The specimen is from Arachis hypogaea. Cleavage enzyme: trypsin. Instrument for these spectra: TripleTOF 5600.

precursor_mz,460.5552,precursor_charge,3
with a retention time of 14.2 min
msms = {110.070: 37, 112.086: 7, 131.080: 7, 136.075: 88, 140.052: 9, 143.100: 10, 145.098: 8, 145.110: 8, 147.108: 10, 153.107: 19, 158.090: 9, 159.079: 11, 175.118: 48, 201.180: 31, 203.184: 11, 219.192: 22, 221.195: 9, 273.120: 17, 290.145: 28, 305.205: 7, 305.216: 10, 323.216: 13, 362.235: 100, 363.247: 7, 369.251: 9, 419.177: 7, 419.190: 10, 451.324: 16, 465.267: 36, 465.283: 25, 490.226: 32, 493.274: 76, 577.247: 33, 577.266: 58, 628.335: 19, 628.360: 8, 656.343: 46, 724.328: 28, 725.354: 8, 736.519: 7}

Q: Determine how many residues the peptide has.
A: Length: 9 residues.

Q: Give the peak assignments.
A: 112.086 (Imm-R-NH3), 136.075 (Imm-Y), 158.090 (y1-NH3), 159.079 (int. SA), 175.118 (y1), 273.120 (y2-NH3), 290.145 (y2), 362.235 (b1), 419.190 (y3), 465.283 (a2), 490.226 (y4), 493.274 (b2), 577.266 (y5), 628.335 (a3), 656.343 (b3), 724.328 (y6)

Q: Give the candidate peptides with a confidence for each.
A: (itraq8)-GMYFSAEDR
Confidence: 0.99

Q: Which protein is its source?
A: Malic enzyme (Ahy_A02g010012, A0A445EIS2), residues 162 to 170; it is shared, with other genes numbering 2.

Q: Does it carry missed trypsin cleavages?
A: The peptide contains none.